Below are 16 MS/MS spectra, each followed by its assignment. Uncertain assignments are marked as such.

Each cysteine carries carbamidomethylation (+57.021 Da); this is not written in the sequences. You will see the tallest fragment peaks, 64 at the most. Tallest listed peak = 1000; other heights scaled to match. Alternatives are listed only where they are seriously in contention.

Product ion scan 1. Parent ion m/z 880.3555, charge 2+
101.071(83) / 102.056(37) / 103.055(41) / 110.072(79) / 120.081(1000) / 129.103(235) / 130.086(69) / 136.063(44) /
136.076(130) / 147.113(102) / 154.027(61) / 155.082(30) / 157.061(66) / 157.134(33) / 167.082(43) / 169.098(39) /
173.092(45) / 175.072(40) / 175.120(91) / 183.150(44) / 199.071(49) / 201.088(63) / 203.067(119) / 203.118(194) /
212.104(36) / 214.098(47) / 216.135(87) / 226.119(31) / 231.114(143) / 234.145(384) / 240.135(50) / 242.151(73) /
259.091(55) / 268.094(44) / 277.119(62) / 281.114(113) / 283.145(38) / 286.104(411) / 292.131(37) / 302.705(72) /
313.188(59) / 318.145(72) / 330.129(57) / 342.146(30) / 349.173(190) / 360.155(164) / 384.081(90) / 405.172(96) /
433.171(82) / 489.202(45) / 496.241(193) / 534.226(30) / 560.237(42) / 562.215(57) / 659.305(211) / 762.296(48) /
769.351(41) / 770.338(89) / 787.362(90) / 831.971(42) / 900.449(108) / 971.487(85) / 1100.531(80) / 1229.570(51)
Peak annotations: 147.113 (y1 +K); 234.145 (y2 +S); 349.173 (y3 +D); 496.241 (y4 +F); 659.305 (y5 +Y); 787.362 (y6 +Q); 900.449 (y7 +L); 971.487 (y8 +A); 1100.531 (y9 +E); 1229.570 (y10 +E); 203.067 (b2 +SD); 384.081 (b3 +T(+79.97)); 129.103 (y1-H2O); 130.086 (y1-NH3); 216.135 (y2-H2O); 769.351 (y6-H2O); 770.338 (y6-NH3); 286.104 (b3-H3PO4); 433.171 (b4-H3PO4); 562.215 (b5-H3PO4); 762.296 (b7-H3PO4); 175.072 (a2); 173.092 (int EA-CO); 201.088 (int EA); 242.151 (int LQ); 259.091 (int EE); 277.119 (int FE); 292.131 (int QY); 313.188 (int ALQ); 330.129 (int EEA); 101.071 (Q immonium); 102.056 (E immonium); 120.081 (F immonium); 136.076 (Y immonium)
Sequence: SDT(+79.97)FEEALQYFDSK
Estimated confidence: high

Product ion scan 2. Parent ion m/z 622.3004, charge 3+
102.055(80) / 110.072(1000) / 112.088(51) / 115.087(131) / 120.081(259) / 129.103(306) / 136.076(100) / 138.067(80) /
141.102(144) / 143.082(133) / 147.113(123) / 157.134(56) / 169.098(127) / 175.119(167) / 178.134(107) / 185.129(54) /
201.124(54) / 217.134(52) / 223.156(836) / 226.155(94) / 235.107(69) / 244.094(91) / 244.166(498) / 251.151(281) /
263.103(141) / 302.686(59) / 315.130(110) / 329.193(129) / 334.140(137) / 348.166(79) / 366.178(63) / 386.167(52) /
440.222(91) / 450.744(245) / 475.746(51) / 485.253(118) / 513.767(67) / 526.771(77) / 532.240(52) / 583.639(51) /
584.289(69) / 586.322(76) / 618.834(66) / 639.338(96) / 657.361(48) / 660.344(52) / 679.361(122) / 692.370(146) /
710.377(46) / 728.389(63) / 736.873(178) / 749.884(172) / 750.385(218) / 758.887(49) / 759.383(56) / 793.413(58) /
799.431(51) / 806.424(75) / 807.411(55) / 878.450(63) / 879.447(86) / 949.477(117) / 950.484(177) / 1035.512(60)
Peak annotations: 175.119 (y1 +R); 329.193 (y3 +PG); 450.744 (y9(2+)); 251.151 (b2 +HI); 366.178 (b3 +D); 584.289 (b5 +FA); 639.338 (y7-NH3); 485.253 (y10-H3PO4(2+)); 758.887 (y15-H3PO4(2+)); 348.166 (b3-H2O); 679.361 (b6-H2O); 223.156 (a2); 157.134 (int AL-CO); 185.129 (int AL); 235.107 (int DF-CO); 263.103 (int DF); 334.140 (int DFA); 110.072 (H immonium); 112.088 (R-NH3 immonium); 120.081 (F immonium); 759.383 (y15-H3PO4(2+) M+1)
Sequence: HIDFALTS(+79.97)PFGGGRPGR
Estimated confidence: high

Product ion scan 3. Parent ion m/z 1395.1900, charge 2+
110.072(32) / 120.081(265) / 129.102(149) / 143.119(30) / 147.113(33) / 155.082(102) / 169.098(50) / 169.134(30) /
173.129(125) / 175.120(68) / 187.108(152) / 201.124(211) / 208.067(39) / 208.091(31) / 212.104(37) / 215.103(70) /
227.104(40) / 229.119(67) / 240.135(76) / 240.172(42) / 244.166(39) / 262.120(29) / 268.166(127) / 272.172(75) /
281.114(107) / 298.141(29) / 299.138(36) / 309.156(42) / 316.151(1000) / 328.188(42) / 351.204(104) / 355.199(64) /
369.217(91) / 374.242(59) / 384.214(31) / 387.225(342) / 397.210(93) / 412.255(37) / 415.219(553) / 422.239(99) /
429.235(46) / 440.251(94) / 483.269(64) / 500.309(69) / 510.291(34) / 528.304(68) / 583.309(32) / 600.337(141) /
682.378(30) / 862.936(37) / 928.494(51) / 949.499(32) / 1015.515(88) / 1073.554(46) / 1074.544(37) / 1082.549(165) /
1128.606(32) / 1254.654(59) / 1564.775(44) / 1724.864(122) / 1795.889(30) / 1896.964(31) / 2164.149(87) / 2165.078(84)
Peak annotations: 374.242 (y3 +KQV); 600.337 (y5 +PE); 928.494 (y8 +GRD); 1015.515 (y9 +S); 1128.606 (y10 +I); 201.124 (b2 +SL); 316.151 (b3 +D); 415.219 (b4 +V); 528.304 (b5 +I); 682.378 (b7 +PG); 229.119 (y2-NH3); 583.309 (y5-NH3); 1254.654 (y12-H3PO4); 1724.864 (y17-H3PO4); 862.936 (y17-H3PO4(2+)); 1795.889 (y18-H3PO4); 1896.964 (y19-H3PO4); 1082.549 (y22-H3PO4(2+)); 298.141 (b3-H2O); 397.210 (b4-H2O); 510.291 (b5-H2O); 173.129 (a2); 387.225 (a4); 500.309 (a5); 155.082 (int PG); 169.098 (int AP); 187.108 (int DV-CO); 212.104 (int PN); 215.103 (int DV); 227.104 (int PE); 268.166 (int IPG); 299.138 (int PNS); 328.188 (int LDV); 355.199 (int PEK); 369.217 (int PGLT); 440.251 (int PGLTA)
Sequence: SLDVIPGLTAPNSTAGS(+79.97)ISGRDPEKQV
Estimated confidence: high
Competing matches: SLDVIPGLTAPNS(+79.97)TAGSISGRDPEKQV (very low); SLDVIPGLTAPNST(+79.97)AGSISGRDPEKQV (very low)
Localization is not certain.

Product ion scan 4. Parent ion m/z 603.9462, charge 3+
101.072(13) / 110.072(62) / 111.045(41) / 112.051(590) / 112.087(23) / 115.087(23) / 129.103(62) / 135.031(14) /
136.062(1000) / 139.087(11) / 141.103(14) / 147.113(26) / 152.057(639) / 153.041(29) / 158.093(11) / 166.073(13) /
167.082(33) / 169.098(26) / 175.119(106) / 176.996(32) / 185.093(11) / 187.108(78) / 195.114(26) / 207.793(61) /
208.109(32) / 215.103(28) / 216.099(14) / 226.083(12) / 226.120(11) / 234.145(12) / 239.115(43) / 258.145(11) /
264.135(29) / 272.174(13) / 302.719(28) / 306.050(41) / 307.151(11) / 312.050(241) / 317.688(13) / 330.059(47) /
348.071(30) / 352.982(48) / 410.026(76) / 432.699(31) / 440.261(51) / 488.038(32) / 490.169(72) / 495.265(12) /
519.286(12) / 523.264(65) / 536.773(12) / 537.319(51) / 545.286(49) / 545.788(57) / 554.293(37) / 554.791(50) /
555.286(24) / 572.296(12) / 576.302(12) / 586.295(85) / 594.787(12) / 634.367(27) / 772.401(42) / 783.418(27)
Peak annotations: 175.119 (y1 +R); 440.261 (y4 +PPA); 537.319 (y5 +P); 634.367 (y6 +P); 317.688 (y6(2+)); 239.115 (b2 +TH); 523.264 (b5 +GNL); 158.093 (y1-NH3); 495.265 (a5); 101.072 (Q immonium); 110.072 (H immonium); 112.087 (R-NH3 immonium)
Sequence: THGNLPSQSSS(+79.97)PPPPAR
Estimated confidence: low
Competing matches: THGNLPSQSS(+79.97)SPPPPAR (very low); THGNLPSQS(+79.97)SSPPPPAR (very low)
Localization is not certain.

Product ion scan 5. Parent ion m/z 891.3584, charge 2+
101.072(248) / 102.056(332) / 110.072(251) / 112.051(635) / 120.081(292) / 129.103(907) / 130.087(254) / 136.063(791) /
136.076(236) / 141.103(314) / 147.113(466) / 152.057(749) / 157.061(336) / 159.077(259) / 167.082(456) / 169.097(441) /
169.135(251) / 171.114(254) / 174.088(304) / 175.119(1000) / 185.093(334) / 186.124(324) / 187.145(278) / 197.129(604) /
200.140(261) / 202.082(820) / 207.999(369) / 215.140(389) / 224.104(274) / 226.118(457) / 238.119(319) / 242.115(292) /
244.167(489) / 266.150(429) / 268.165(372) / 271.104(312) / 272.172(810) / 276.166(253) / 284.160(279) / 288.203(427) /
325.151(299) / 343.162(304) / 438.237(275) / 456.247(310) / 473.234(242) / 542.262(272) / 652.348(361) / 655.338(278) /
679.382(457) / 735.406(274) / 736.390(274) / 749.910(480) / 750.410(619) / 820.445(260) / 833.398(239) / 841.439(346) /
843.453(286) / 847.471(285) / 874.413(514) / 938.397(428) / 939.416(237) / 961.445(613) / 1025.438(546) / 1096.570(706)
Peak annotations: 288.203 (y2 +RL); 938.397 (y8); 1025.438 (y9 +S); 202.082 (b2 +NS); 874.413 (y8-CH4SO); 961.445 (y9-CH4SO); 271.104 (b3-H2O); 174.088 (a2); 102.056 (E immonium)
Sequence: NSSSTS(+79.97)LSGAEMM(+15.99)DRL
Estimated confidence: very low
Competing matches: NSSST(+79.97)SLSGAEMM(+15.99)DRL (very low); NSS(+79.97)STSLSGAEM(+15.99)MDRL (very low); NSSS(+79.97)TSLSGAEMM(+15.99)DRL (very low)
Localization is not certain.

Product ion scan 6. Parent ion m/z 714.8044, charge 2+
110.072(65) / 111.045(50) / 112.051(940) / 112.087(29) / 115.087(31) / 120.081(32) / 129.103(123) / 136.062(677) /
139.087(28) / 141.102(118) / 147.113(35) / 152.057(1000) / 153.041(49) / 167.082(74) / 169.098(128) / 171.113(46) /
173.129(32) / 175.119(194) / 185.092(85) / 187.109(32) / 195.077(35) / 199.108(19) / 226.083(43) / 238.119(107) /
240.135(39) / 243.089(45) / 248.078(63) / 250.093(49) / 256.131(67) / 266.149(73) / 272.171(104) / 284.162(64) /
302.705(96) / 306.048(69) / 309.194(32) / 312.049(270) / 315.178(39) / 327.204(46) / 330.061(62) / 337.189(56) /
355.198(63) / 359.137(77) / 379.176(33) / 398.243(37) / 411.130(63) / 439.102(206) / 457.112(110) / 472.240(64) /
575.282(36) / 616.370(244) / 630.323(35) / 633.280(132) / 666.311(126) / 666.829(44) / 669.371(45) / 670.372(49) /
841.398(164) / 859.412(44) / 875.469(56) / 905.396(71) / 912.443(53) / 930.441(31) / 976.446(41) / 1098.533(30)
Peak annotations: 175.119 (y1 +R); 379.176 (y3 +GM(+15.99)); 169.098 (b2 +AP); 256.131 (b3 +S); 355.198 (b4 +V); 315.178 (y3-CH4SO); 905.396 (y8-H3PO4); 238.119 (b3-H2O); 337.189 (b4-H2O); 141.102 (a2); 327.204 (a4); 112.087 (R-NH3 immonium)
Sequence: APSVAPT(+79.97)NMTGM(+15.99)R
Estimated confidence: low
Competing matches: APSVAPTNMT(+79.97)GM(+15.99)R (very low); APSVAPT(+79.97)NM(+15.99)TGMR (very low)
Localization is not certain.

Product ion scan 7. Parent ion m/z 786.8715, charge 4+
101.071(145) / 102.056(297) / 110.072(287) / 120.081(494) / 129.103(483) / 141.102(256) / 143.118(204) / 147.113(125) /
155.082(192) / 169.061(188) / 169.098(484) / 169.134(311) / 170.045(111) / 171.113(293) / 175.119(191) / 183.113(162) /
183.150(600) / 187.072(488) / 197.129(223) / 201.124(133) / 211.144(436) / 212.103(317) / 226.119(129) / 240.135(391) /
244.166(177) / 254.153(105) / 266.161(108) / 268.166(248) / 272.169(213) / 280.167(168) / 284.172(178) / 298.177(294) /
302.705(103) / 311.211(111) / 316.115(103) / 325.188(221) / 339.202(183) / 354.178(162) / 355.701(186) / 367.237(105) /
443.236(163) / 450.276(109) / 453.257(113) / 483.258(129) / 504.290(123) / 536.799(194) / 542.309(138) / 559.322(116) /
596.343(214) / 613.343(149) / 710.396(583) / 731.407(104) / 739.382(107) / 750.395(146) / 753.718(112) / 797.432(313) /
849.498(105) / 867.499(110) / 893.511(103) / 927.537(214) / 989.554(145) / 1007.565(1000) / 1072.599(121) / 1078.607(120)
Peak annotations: 147.113 (y1 +K); 284.172 (y2 +H); 750.395 (y6); 1072.599 (y9 +PPK); 536.799 (y9(2+)); 187.072 (b2 +(+42.01)-SG); 316.115 (b3 +E); 129.103 (y1-H2O); 266.161 (y2-H2O); 169.061 (b2-H2O); 102.056 (a1); 101.071 (Q immonium); 110.072 (H immonium)
Sequence: (+42.01)-SGEPLTKVDSAVQGLEAT(+79.97)S(+79.97)PPKESHIHK
Estimated confidence: very low
Competing matches: (+42.01)-SGEPLTKVDS(+79.97)AVQGLEATS(+79.97)PPKESHIHK (very low); (+42.01)-SGEPLT(+79.97)KVDSAVQGLEATS(+79.97)PPKESHIHK (very low)
Localization is not certain.

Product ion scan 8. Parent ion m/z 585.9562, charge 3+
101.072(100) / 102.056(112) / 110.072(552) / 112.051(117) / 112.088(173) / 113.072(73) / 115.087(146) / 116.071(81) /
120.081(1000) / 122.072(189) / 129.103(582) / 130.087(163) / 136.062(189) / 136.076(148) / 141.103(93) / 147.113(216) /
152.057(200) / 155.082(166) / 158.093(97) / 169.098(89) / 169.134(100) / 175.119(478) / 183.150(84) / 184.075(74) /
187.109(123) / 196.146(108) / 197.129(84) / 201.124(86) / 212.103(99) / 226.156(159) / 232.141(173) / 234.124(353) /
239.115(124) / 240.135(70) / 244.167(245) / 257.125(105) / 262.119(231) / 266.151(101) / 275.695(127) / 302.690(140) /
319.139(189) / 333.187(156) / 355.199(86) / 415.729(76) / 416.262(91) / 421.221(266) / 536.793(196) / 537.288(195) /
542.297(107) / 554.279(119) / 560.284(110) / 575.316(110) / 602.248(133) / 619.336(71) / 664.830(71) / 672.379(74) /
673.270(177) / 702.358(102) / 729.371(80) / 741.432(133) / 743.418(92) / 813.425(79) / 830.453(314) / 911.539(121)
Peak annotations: 147.113 (y1 +K); 672.379 (y6); 743.418 (y7 +A); 830.453 (y8 +S); 415.729 (y8(2+)); 542.297 (y11(2+) +PGV); 619.336 (y13(2+) +PG); 239.115 (b2 +HT); 673.270 (b6); 129.103 (y1-H2O); 130.087 (y1-NH3); 813.425 (y8-NH3); 421.221 (b4-H3PO4); 729.371 (b8-H3PO4); 212.103 (int GPG); 110.072 (H immonium); 112.088 (R-NH3 immonium)
Sequence: HTS(+79.97)LPGPGVSAARPSNK
Estimated confidence: high

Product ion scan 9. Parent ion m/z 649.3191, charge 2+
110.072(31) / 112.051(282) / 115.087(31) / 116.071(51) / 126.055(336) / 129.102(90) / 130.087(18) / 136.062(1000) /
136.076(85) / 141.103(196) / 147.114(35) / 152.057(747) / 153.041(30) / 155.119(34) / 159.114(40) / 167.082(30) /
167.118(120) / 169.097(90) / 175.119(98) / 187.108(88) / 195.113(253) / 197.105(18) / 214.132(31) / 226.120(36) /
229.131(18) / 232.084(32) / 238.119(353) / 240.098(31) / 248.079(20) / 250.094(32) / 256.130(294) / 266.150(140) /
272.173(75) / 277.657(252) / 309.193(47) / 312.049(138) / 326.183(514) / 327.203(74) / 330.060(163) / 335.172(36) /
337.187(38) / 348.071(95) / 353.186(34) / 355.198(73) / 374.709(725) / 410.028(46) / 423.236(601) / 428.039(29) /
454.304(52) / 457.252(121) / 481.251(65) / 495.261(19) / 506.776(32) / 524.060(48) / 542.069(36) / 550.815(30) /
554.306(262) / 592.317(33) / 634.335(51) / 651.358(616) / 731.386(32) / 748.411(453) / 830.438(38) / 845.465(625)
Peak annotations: 175.119 (y1 +R); 457.252 (y4 +PGQ); 554.306 (y5 +P); 651.358 (y6 +P); 326.183 (y6(2+)); 748.411 (y7 +P); 374.709 (y7(2+)); 845.465 (y8 +P); 423.236 (y8(2+)); 187.108 (b2 +VS); 634.335 (y6-NH3); 731.386 (y7-NH3); 169.097 (b2-H2O); 256.130 (b3-H3PO4); 355.198 (b4-H3PO4); 159.114 (a2); 167.118 (int PP-CO); 195.113 (int PP)
Sequence: VSS(+79.97)VPPPPPGQR
Estimated confidence: moderate
Competing matches: VS(+79.97)SVPPPPPGQR (very low)
Localization is not certain.

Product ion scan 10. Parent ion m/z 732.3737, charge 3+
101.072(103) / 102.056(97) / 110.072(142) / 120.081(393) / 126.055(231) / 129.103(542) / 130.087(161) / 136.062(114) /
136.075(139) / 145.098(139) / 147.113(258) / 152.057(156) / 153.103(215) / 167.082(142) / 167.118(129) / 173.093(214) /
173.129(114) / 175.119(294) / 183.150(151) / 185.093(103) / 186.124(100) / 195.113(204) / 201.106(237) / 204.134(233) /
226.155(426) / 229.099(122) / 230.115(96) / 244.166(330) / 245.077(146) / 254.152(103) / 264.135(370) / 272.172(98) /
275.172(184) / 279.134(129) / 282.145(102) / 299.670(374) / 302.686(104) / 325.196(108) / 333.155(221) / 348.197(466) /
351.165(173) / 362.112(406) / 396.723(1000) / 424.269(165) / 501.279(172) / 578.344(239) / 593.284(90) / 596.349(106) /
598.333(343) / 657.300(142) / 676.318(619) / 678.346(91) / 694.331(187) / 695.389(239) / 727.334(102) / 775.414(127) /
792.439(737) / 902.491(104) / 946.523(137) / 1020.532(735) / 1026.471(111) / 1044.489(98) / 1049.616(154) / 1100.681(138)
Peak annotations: 175.119 (y1 +R); 501.279 (y5); 598.333 (y6 +P); 299.670 (y6(2+)); 695.389 (y7 +P); 348.197 (y7(2+)); 792.439 (y8 +P); 396.723 (y8(2+)); 1020.532 (y10 +PM); 593.284 (b5); 694.331 (b6 +T); 775.414 (y8-NH3); 120.081 (b2-NH3(2+)); 325.196 (b3-H3PO4); 424.269 (b4-H3PO4); 596.349 (b6-H3PO4); 676.318 (b6-H2O); 1044.489 (b10-H2O); 145.098 (int AT-CO); 167.082 (int PS-H2O); 167.118 (int PP-CO); 173.093 (int AT); 185.093 (int PS); 195.113 (int PP); 201.106 (int PM-CO); 229.099 (int PM); 230.115 (int TGA); 264.135 (int PPS-H2O); 282.145 (int PPS)
Sequence: RVS(+79.97)VATPPSSIPMPPPPTGAR
Estimated confidence: very high

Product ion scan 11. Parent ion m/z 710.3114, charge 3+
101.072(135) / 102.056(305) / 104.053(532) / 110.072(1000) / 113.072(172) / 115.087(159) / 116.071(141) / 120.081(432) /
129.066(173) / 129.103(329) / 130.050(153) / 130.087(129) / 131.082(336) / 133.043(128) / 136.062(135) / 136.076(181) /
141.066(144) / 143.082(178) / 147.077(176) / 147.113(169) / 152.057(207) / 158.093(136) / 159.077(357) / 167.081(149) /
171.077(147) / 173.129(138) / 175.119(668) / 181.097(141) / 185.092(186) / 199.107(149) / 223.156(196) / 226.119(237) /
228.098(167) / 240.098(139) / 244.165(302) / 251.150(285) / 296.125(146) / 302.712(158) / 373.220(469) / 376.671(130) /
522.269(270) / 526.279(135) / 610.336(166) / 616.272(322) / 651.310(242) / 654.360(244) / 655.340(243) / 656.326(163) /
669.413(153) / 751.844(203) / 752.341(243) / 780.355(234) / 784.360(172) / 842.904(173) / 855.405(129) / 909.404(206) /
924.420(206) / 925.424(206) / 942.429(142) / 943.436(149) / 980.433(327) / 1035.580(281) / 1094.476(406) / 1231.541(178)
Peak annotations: 175.119 (y1 +R); 226.119 (y3(2+) +FE); 522.269 (y4 +A); 651.310 (y5 +E); 780.355 (y6 +E); 909.404 (y7 +E); 980.433 (y8 +A); 1094.476 (y9 +N); 1231.541 (y10 +H); 616.272 (y10(2+)); 751.844 (y13(2+) +TGL); 159.077 (b2 +AS); 158.093 (y1-NH3); 842.904 (y15-H3PO4(2+)); 141.066 (b2-H2O); 228.098 (b3-H2O); 131.082 (a2); 223.156 (int LH-CO); 251.150 (int LH); 102.056 (E immonium); 110.072 (H immonium); 120.081 (F immonium); 752.341 (y13(2+) M+1)
Sequence: ASSTS(+79.97)LTGLHNAEEEAFER
Estimated confidence: high
Competing matches: ASSTSLT(+79.97)GLHNAEEEAFER (very low)
Localization is not certain.

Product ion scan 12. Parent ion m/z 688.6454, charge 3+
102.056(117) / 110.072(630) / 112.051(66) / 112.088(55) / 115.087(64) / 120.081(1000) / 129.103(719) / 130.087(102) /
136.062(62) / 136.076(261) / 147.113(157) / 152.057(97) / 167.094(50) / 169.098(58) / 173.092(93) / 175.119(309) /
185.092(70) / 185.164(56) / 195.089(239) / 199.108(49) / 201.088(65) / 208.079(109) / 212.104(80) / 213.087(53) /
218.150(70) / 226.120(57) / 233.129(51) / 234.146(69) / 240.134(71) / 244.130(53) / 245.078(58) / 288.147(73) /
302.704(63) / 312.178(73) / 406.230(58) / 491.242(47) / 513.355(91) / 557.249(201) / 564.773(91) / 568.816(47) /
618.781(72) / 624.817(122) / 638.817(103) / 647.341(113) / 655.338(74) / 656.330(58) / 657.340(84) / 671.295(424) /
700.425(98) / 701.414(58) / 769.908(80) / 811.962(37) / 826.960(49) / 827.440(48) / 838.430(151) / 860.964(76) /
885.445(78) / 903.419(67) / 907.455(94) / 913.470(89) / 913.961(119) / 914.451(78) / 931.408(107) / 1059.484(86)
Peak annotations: 147.113 (y1 +K); 218.150 (y2 +A); 406.230 (y4 +ST); 838.430 (y8); 288.147 (b2 +RM); 557.249 (b5 +PGD); 671.295 (b6 +N); 931.408 (b8 +PY); 129.103 (y1-H2O); 130.087 (y1-NH3); 907.455 (y9-H3PO4); 903.419 (a8); 112.088 (R-NH3 immonium); 120.081 (F immonium); 136.076 (Y immonium)
Sequence: RMPGDNPYKS(+79.97)PSFTSTAK
Estimated confidence: very high

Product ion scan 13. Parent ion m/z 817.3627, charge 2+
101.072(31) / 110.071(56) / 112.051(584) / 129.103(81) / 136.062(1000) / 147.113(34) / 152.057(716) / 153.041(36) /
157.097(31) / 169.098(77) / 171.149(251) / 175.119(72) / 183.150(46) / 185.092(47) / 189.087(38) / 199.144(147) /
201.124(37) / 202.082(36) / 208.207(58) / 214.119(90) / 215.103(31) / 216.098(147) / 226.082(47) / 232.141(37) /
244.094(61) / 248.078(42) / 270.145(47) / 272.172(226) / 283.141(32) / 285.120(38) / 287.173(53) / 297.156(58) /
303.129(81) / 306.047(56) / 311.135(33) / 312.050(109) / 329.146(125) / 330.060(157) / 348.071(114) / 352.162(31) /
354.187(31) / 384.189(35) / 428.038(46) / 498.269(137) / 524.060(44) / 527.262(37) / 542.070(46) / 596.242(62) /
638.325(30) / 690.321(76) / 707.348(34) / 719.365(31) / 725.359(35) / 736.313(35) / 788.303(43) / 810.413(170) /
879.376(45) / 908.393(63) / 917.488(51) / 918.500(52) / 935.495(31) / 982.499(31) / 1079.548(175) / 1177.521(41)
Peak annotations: 175.119 (y1 +R); 272.172 (y2 +P); 908.393 (y8); 1177.521 (y11 +PAT); 214.119 (b3 +GGV); 329.146 (b4 +D); 527.262 (y5-H3PO4); 810.413 (y8-H3PO4); 982.499 (y10-H3PO4); 1079.548 (y11-H3PO4); 311.135 (b4-H2O); 101.072 (Q immonium)
Sequence: GGVDQPATPSVGES(+79.97)PR
Estimated confidence: high

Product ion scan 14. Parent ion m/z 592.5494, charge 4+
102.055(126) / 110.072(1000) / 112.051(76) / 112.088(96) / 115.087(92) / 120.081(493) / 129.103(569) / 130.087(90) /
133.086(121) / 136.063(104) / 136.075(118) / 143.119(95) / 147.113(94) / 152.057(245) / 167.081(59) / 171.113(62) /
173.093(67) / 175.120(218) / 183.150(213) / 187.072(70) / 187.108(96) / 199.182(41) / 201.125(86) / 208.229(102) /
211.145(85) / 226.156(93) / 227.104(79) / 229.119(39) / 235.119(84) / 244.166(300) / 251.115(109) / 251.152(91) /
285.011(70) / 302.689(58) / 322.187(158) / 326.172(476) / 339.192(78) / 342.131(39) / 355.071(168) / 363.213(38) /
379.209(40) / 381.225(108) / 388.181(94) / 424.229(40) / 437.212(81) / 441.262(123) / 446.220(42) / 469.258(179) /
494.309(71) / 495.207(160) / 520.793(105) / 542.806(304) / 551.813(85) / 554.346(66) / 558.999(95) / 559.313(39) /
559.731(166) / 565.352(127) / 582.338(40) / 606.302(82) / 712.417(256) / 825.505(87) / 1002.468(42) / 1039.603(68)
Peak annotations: 147.113 (y1 +K); 244.166 (y2 +P); 381.225 (y3 +H); 494.309 (y4 +L); 565.352 (y5 +A); 712.417 (y6 +F); 825.505 (y7 +L); 1039.603 (y9 +DV); 251.115 (b2 +(+42.01)-AH); 379.209 (b3 +K); 495.207 (b9(2+)); 559.731 (b10(2+) +E); 129.103 (y1-H2O); 130.087 (y1-NH3); 226.156 (y2-H2O); 363.213 (y3-H2O); 606.302 (b6-H3PO4); 446.220 (b9-H3PO4(2+)); 322.187 (int ALH); 326.172 (int PID); 342.131 (int DEP); 469.258 (int FALH); 102.055 (E immonium); 110.072 (H immonium); 120.081 (F immonium)
Sequence: (+42.01)-AHKSS(+79.97)AVADEPIDVLFALHPK
Estimated confidence: low
Competing matches: (+42.01)-AHKS(+79.97)SAVADEPIDVLFALHPK (low)
Localization is not certain.

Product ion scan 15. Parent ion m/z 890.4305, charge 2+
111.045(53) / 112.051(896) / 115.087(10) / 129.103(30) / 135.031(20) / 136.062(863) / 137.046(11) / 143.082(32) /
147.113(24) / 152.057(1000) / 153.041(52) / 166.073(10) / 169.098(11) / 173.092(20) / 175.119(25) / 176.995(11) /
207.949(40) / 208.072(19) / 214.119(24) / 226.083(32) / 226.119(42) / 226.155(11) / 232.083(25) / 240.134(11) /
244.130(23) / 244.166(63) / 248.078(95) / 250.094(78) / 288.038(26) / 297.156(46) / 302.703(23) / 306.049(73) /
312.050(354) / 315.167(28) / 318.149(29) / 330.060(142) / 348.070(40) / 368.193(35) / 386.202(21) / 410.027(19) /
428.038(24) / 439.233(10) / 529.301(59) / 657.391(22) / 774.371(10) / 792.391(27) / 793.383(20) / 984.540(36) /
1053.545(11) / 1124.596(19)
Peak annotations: 147.113 (y1 +K); 244.166 (y2 +P); 529.301 (y5 +PST); 657.391 (y6 +K); 984.540 (y9 +PTE); 143.082 (b2 +AA); 214.119 (b3 +A); 315.167 (b4 +T); 386.202 (b5 +A); 129.103 (y1-H2O); 226.155 (y2-H2O); 1124.596 (y11-H3PO4); 297.156 (b4-H2O); 368.193 (b5-H2O); 439.233 (b6-H2O); 115.087 (a2)
Sequence: AAATAATAS(+79.97)PTEKPSTPK
Estimated confidence: moderate
Competing matches: AAATAAT(+79.97)ASPTEKPSTPK (very low)
Localization is not certain.

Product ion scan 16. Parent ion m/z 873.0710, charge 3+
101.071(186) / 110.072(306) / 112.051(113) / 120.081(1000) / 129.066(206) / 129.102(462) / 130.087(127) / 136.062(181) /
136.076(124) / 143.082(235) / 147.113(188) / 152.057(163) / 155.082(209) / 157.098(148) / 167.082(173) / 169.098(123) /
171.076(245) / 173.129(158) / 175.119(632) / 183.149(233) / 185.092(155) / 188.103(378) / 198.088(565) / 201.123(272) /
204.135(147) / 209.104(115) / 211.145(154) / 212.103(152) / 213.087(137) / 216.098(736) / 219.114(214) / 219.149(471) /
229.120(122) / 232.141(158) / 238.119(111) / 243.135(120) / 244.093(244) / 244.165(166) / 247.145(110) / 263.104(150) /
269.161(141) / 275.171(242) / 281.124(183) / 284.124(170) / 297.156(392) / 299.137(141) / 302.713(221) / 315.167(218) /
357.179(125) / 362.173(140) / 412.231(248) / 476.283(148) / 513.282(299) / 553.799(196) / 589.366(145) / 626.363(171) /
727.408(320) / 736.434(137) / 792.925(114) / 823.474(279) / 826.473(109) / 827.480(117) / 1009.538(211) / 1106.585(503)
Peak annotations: 175.119 (y1 +R); 476.283 (y4 +TSI); 589.366 (y5 +L); 736.434 (y6 +F); 823.474 (y7 +S); 412.231 (y7(2+)); 1009.538 (y9 +GE); 1106.585 (y10 +P); 553.799 (y10(2+)); 247.145 (b2 +FV); 219.149 (a2); 284.124 (int PGE); 357.179 (int DQL); 101.071 (Q immonium); 120.081 (F immonium)
Sequence: FVGGDQLGSTGNPS(+79.97)NPGESFLTSIR
Estimated confidence: low
Competing matches: FVGGDQLGS(+79.97)TGNPSNPGESFLTSIR (very low); FVGGDQLGST(+79.97)GNPSNPGESFLTSIR (very low)
Localization is not certain.

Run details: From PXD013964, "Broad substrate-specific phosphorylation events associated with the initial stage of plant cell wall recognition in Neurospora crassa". The sample comes from Neurospora crassa. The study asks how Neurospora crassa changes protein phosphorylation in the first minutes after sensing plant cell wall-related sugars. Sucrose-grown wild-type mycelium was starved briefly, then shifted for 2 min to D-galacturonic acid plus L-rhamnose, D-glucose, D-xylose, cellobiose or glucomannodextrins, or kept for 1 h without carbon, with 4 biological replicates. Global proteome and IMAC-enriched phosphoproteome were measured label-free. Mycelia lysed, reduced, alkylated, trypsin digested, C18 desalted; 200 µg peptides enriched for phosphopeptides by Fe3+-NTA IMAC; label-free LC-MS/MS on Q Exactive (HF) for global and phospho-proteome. The proteins underwent trypsin digestion.